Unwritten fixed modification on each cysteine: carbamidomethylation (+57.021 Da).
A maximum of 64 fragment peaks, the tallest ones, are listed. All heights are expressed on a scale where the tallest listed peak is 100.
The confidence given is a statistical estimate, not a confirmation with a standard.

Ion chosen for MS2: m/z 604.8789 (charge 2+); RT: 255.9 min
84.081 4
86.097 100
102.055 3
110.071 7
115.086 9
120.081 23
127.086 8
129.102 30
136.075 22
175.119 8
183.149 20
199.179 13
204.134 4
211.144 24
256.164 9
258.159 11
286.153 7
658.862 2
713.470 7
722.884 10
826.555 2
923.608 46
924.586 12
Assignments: 175.119 [y1 +R]; 713.470 [y6]; 826.555 [y7 +L]; 923.608 [y8 +P]; 286.153 [b2 +VW]; 258.159 [a2]; 183.149 [int(PL-CO)]; 211.144 [int(PL)]; 86.097 [immonium L/I]
Best match: VWPLLALIQR
Assignment confidence: highly likely
Competing matches: nothing close
Calculated mass: 1207.7441 Da
Bond coverage: 4 of 9
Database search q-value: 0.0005
Source protein: DSBA-like thioredoxin domain-containing protein (PP_1759, Q88M16)
Protein's organism: Pseudomonas putida

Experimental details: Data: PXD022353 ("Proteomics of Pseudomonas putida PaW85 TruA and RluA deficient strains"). Species: Pseudomonas putida KT2440. Conditions of this sample: strain: PaW85 (KT2440 isogenic); material: whole cells; genotype: wild type; medium: M9 glucose + casamino acids; time: mid-log phase. Digestion: trypsin. Acquired on LTQ Orbitrap XL.